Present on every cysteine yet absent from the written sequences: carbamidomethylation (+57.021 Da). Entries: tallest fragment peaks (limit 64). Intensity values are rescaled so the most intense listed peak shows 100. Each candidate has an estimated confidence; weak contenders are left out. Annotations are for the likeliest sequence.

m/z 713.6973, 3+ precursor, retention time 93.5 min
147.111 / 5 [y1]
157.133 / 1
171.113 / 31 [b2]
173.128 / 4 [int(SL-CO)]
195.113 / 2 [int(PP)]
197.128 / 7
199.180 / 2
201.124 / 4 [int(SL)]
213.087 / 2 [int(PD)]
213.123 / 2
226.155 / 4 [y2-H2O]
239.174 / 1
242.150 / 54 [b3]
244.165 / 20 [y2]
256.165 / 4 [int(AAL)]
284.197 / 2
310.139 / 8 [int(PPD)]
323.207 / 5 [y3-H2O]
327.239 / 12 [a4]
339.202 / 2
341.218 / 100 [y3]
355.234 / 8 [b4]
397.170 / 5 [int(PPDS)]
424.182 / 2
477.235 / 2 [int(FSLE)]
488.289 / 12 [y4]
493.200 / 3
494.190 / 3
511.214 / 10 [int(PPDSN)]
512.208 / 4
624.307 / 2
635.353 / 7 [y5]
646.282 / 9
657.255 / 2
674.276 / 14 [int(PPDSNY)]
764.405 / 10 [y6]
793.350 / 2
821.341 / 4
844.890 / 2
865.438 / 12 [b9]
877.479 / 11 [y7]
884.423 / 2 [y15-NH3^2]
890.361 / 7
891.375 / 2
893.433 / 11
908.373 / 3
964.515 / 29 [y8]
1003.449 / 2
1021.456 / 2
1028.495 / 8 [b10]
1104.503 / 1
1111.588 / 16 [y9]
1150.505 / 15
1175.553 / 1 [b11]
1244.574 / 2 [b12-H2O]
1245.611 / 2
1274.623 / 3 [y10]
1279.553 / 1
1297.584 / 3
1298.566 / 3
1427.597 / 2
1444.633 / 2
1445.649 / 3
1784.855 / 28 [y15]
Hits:
#1 VAALPPDSNYFSLEFFPPK	confident, 99%
Modified residues: none | Formula: C104H147N21O28 | Monoisotopic mass: 2138.0724 Da | Bond coverage: 13 of 18 | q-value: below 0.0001 | Source protein: MTHFR SAM-binding regulatory domain-containing protein (SMACR_06582, A0A8S8ZTK8) | Residues whose order the peaks leave open: V1-A2, P5-N9

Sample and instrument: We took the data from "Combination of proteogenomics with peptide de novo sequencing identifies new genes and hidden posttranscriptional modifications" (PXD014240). organism=Sordaria macrospora. Sample details: strain: R19027 (wild type); genotype: wild type; genome: PRJNA391581; material: mycelium; time: 7 days; medium: BMM liquid medium; method: trypsin digestion, pH 8. Digestion of the proteins employed trypsin.